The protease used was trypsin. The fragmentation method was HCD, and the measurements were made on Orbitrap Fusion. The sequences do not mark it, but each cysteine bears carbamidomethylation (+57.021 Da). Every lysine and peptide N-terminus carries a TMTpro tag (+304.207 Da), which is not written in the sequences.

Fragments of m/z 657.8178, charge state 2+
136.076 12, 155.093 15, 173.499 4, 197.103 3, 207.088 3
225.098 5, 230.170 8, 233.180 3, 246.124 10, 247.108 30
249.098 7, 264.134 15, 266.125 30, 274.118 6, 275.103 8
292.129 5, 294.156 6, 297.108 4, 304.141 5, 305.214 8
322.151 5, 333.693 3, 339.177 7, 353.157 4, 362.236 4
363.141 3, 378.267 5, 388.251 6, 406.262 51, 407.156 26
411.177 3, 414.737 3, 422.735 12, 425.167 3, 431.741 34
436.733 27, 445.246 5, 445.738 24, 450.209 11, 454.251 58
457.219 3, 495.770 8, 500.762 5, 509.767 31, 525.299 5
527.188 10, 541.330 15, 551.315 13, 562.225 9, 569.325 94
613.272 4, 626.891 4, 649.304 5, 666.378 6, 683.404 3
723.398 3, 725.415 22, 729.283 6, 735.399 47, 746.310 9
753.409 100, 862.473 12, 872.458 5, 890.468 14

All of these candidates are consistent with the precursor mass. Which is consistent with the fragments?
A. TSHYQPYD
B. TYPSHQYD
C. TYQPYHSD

Best fit: B
How many b and y ions does each candidate match? 3 for A, 11 for B and 3 for C.

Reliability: 99%
Ions assigned: 136.08 [imm(Y)] | 197.10 [internal-SH-CO] | 207.09 [internal-SH-H2O] | 225.10 [internal-SH] | 264.13 [internal-QY-CO] | 266.13 [internal-HQ] | 292.13 [internal-QY] | 297.11 [y2] | 304.14 [internal-PSH-H2O] | 305.21 [intact tag] | 322.15 [internal-PSH] | 353.16 [internal-SHQ] | 378.27 [a1] | 406.26 [b1] | 407.16 [y3-H2O] | 425.17 [y3] | 436.73 [b5-H2O++] | 445.74 [b5++] | 450.21 [internal-PSHQ] | 500.76 [b6-H2O++] | 509.77 [b6++] | 541.33 [a2] | 551.32 [b2-H2O] | 562.23 [y4] | 569.33 [b2] | 613.27 [internal-PSHQY] | 649.30 [prec-NH3++] | 666.38 [b3] | 725.42 [a4] | 729.28 [y6-NH3] | 735.40 [b4-H2O] | 746.31 [y6] | 753.41 [b4] | 862.47 [a5] | 872.46 [b5-H2O] | 890.47 [b5]